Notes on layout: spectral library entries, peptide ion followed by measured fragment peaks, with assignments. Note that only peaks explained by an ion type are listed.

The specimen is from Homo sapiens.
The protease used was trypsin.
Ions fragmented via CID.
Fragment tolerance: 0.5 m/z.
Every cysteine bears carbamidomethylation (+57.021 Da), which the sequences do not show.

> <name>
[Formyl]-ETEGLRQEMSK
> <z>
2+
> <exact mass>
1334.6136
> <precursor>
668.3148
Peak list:
365.26[36] "y(3)"
474.91[65] "y(8)++"
590.01[100] "y(10)++"
595.39[59] "b(10)++"
605.39[32] "y(5)-NH3"
622.36[53] "y(5)"
659.34[88] "p-H2O++"
948.60[27] "y(8)"
971.53[69] "b(8)"
972.53[35] "b(8) M+1"
1102.55[71] "b(9)"
1103.60[36] "b(9) M+1"
1189.65[47] "b(10)"
Assignment confidence: fairly confident

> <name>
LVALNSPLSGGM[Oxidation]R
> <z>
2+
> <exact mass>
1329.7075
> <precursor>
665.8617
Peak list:
284.24[30] "b(3)"
523.28[41] "y(5)"
560.00[82] "y(11)++"
598.40[30] "b(6)"
600.43[63] "y(12)-H2O++"
636.38[53] "y(6)"
733.39[100] "y(7)"
734.46[30] "y(7) M+1"
820.44[58] "y(8)"
934.51[68] "y(9)"
Assignment confidence: confident

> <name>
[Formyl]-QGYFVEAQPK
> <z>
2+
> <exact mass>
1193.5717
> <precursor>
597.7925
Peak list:
244.19[26] "y(2)"
349.23[10] "a(3)"
354.28[7] "y(3)-H2O"
355.33[9] "y(3)-NH3"
359.19[4] "b(3)-H2O"
372.31[31] "y(3)"
377.25[23] "b(3)"
378.29[4] "b(3) M+1"
443.37[20] "y(4)"
444.37[4] "y(4) M+1"
519.99[9] "y(9)++"
524.20[41] "b(4)"
525.25[15] "b(4) M+1"
572.39[45] "y(5)"
573.46[13] "y(5) M+1"
589.03[100] "p-H2O++"
623.35[33] "b(5)"
624.38[9] "b(5) M+1"
671.47[36] "y(6)"
672.46[11] "y(6) M+1"
752.30[23] "b(6)"
753.43[6] "b(6) M+1"
818.53[52] "y(7)"
819.54[20] "y(7) M+1"
823.41[55] "b(7)"
824.45[19] "b(7) M+1"
933.59[4] "b(8)-H2O"
951.45[17] "b(8)"
952.49[6] "b(8) M+1"
Assignment confidence: fairly confident